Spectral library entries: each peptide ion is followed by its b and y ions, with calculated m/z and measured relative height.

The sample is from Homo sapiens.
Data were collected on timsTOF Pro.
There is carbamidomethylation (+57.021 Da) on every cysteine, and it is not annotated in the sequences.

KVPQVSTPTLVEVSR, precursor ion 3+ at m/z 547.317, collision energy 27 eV
228.171	5 (b2)
262.151	6 (y2)
295.169	9 (y5^2)
320.195	4 (b6^2)
325.223	1 (b3)
351.711	3 (y6^2)
361.219	18 (y3)
402.235	3 (y7^2)
419.245	4 (b8^2)
450.761	27 (y8^2)
453.282	13 (b4)
469.769	3 (b9^2)
490.262	78 (y4)
501.285	5 (y9^2)
526.311	6 (b10^2)
552.350	22 (b5)
575.845	2 (b11^2)
589.330	100 (y5)
639.382	11 (b6)
640.366	4 (b12^2)
658.364	5 (y12^2)
702.414	69 (y6)
706.891	5 (y13^2)
740.430	38 (b7)
803.462	36 (y7)
837.483	2 (b8)
900.515	39 (y8)
938.531	33 (b9)
1001.563	9 (y9)
1051.615	21 (b10)
1088.595	7 (y10)
1150.683	2 (b11)
1187.663	3 (y11)
1279.726	2 (b12)
1315.722	2 (y12)

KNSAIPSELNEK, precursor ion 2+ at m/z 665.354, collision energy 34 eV
390.198	74 (y3)
401.214	100 (b4)
503.282	91 (y4)
514.298	61 (b5)
611.351	46 (b6)
632.325	75 (y5)
719.357	21 (y6)
816.410	43 (y7)
827.426	6 (b8)
929.494	53 (y8)
1087.563	13 (y10)
1201.606	51 (y11)

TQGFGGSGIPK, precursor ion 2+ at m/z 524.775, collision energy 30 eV
244.166	100 (y2)
287.135	33 (b3)
414.271	45 (y4)
434.203	16 (b4)
501.303	15 (y5)
615.346	17 (y7)
762.414	75 (y8)
805.384	59 (b9)
819.436	30 (y9)

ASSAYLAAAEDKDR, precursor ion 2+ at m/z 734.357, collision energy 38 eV
290.146	79 (y2)
418.241	65 (y3)
480.209	65 (b5)
533.268	65 (y4)
593.293	100 (b6)
662.310	30 (y5)
664.330	29 (b7)
733.348	42 (y6)
735.367	37 (b8)
804.385	63 (y7)
875.422	86 (y8)
988.506	40 (y9)
1151.569	65 (y10)

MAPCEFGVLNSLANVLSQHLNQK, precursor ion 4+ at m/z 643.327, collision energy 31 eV
300.138	40 (b3)
389.214	48 (y3)
502.298	35 (y4)
589.211	42 (b5)
590.825	61 (y10^2)
639.357	100 (y5)
726.402	52 (y13^2)
767.416	32 (y6)
783.423	97 (y14^2)
793.301	20 (b7)
854.448	30 (y7)
889.500	30 (y16^2)
892.369	29 (b8)
967.532	24 (y8)
1005.453	22 (b9)
1180.643	31 (y10)
1251.680	12 (y11)

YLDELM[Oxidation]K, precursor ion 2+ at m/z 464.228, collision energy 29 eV
294.148	34 (y2)
407.232	49 (y3)
536.275	38 (y4)
634.308	49 (b5)
651.302	100 (y5)
764.386	80 (y6)

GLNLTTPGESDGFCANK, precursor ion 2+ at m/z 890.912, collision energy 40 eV
285.156	28 (b3)
499.287	56 (b5)
600.335	64 (b6)
696.313	77 (y6)
883.452	38 (b9)
898.372	33 (y8)
1084.436	49 (y10)
1181.489	46 (y11)
1282.537	100 (y12)
1383.584	31 (y13)
1496.669	27 (y14)

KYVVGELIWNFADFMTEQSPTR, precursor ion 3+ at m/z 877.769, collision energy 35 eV
373.219	65 (y3)
391.234	62 (b3)
460.251	47 (y4)
490.302	100 (b4)
548.758	55 (y9^2)
588.310	37 (y5)
601.832	39 (b10^2)
606.272	74 (y10^2)
675.366	14 (b11^2)
676.366	29 (b6)
710.885	77 (b12^2)
715.324	32 (y12^2)
717.353	61 (y6)
768.398	39 (b13^2)
772.346	56 (y13^2)
789.451	35 (b7)
818.400	71 (y7)
841.932	42 (b14^2)
865.386	51 (y14^2)
902.535	42 (b8)
949.441	43 (y8)
1086.527	44 (b18^2)
1088.614	25 (b9)
1096.509	25 (y9)
1202.657	39 (b10)
1211.536	35 (y10)
1282.573	14 (y11)
1349.725	14 (b11)
1543.685	37 (y13)

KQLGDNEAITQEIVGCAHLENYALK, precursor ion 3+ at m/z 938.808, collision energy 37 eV
257.161	59 (b2)
370.245	30 (b3)
428.712	100 (b8^2)
542.293	68 (b5)
664.328	70 (b12^2)
687.845	44 (y12^2)
737.383	6 (y6)
744.387	61 (y13^2)
856.416	32 (b8)
923.462	69 (y16^2)
982.978	54 (b18^2)
1070.548	43 (b10)
1080.044	53 (y19^2)
1104.042	71 (b20^2)
1161.063	48 (b21^2)
1198.606	31 (b11)
1218.594	82 (y10)
1223.089	28 (y22^2)
1275.615	29 (y11)
1279.631	49 (y23^2)
1343.661	34 (y24^2)
1374.683	13 (y12)

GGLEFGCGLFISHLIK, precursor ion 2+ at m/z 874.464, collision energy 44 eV
260.197	100 (y2)
357.177	69 (b4)
373.281	62 (y3)
504.245	44 (b5)
510.340	45 (y4)
561.267	34 (b6)
597.372	28 (y5)
710.456	45 (y6)
721.297	36 (b7)
857.524	65 (y7)
891.403	16 (b9)
970.608	29 (y8)
1027.630	44 (y9)
1038.471	29 (b10)
1187.661	49 (y10)
1244.682	41 (y11)
1391.750	28 (y12)
1488.730	11 (b14)

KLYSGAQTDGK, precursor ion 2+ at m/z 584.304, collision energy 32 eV
204.134	96 (y2)
492.282	100 (b4)
548.267	67 (y5)
620.340	58 (b6)
676.326	66 (y7)
748.399	43 (b7)
763.358	81 (y8)
926.421	81 (y9)
1021.495	56 (b10)
1039.505	67 (y10)

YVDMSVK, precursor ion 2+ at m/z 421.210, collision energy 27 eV
246.181	22 (y2)
333.213	98 (y3)
378.166	23 (b3)
464.254	37 (y4)
579.281	100 (y5)
678.349	86 (y6)

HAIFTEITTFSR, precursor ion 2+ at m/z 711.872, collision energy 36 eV
322.187	96 (b3)
611.315	66 (y5)
699.346	73 (b6)
724.399	65 (y6)
812.430	60 (b7)
853.441	60 (y7)
913.478	9 (b8)
954.489	52 (y8)
1101.557	100 (y9)
1214.642	70 (y10)
1285.679	78 (y11)

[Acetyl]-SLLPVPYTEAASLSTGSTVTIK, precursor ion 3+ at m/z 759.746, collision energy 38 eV
243.134	90 (b2)
356.218	59 (b3)
403.735	78 (y8^2)
453.271	45 (b4)
460.313	81 (y4)
561.361	48 (y5)
648.393	64 (y6)
649.392	45 (b6)
705.414	39 (y7)
806.462	100 (y8)
812.455	26 (b7)
863.449	81 (y17^2)
893.494	44 (y9)
912.983	61 (y18^2)
961.509	60 (y19^2)
1006.578	58 (y10)
1093.610	20 (y11)
1164.647	34 (y12)
1184.620	33 (b11)
1235.684	53 (y13)
1364.727	40 (y14)
1465.774	37 (y15)
1628.838	61 (y16)